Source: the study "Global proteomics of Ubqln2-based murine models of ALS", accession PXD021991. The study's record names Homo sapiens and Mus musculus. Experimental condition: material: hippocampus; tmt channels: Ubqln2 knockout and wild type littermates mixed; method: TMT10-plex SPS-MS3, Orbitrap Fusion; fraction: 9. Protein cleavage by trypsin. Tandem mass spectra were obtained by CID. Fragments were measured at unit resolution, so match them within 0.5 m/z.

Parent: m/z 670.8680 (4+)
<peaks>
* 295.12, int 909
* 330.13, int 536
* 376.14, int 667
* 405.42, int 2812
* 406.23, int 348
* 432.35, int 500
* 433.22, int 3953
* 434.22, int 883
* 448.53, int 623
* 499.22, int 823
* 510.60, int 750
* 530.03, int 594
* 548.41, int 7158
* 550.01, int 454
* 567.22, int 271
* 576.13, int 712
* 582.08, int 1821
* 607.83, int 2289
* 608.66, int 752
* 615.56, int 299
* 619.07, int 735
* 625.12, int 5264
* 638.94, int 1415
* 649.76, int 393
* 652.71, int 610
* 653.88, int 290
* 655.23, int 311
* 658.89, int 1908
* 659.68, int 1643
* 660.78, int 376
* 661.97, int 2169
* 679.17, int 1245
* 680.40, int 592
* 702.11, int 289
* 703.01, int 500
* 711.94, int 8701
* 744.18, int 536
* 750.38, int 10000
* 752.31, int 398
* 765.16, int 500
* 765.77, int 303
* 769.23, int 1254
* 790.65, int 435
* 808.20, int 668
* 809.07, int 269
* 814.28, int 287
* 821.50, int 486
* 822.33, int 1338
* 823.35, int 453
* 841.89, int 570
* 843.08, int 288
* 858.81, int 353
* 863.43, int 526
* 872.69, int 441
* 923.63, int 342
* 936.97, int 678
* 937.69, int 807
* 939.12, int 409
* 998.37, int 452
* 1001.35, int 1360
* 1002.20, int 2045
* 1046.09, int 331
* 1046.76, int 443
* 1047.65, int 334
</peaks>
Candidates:
  (tmt)-RAEVGK(tmt)DESVITEEMN(deam)GK(tmt) 98%
Mods: a TMT 6/10/11-plex tag on the N-terminus, a TMT 6/10/11-plex tag on K6, deamidation on N16 and a TMT 6/10/11-plex tag on K18
Formula: C105[13C]12H197N26[15N]3O39S
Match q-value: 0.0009
Source protein: Band 4.1-like protein 2 (Epb41l2, O70318)
Residues whose order the peaks leave open: R1-D7, E8-I11
Interpreted peaks:
<peaks>
* 295.12, int 909 ?
* 330.13, int 536 ?
* 376.14, int 667 y1
* 405.42, int 2812 ?
* 406.23, int 348 ?
* 432.35, int 500 ?
* 433.22, int 3953 y2
* 434.22, int 883 y2 isotope
* 448.53, int 623 ?
* 499.22, int 823 ?
* 510.60, int 750 ?
* 530.03, int 594 ?
* 548.41, int 7158 y3
* 550.01, int 454 ?
* 567.22, int 271 ?
* 576.13, int 712 ?
* 582.08, int 1821 b12+++
* 607.83, int 2289 b7++
* 608.66, int 752 ?
* 615.56, int 299 ?
* 619.07, int 735 ?
* 625.12, int 5264 b13+++
* 638.94, int 1415 ?
* 649.76, int 393 ?
* 652.71, int 610 ?
* 653.88, int 290 ?
* 655.23, int 311 ?
* 658.89, int 1908 ?
* 659.68, int 1643 ?
* 660.78, int 376 ?
* 661.97, int 2169 ?
* 679.17, int 1245 y4
* 680.40, int 592 ?
* 702.11, int 289 ?
* 703.01, int 500 ?
* 711.94, int 8701 b15+++
* 744.18, int 536 ?
* 750.38, int 10000 b16+++
* 752.31, int 398 ?
* 765.16, int 500 ?
* 765.77, int 303 ?
* 769.23, int 1254 b17+++
* 790.65, int 435 ?
* 808.20, int 668 ?
* 809.07, int 269 ?
* 814.28, int 287 ?
* 821.50, int 486 ?
* 822.33, int 1338 b11++
* 823.35, int 453 ?
* 841.89, int 570 ?
* 843.08, int 288 ?
* 858.81, int 353 ?
* 863.43, int 526 ?
* 872.69, int 441 b12++
* 923.63, int 342 ?
* 936.97, int 678 ?
* 937.69, int 807 ?
* 939.12, int 409 ?
* 998.37, int 452 ?
* 1001.35, int 1360 b14++
* 1002.20, int 2045 ?
* 1046.09, int 331 ?
* 1046.76, int 443 ?
* 1047.65, int 334 ?
</peaks>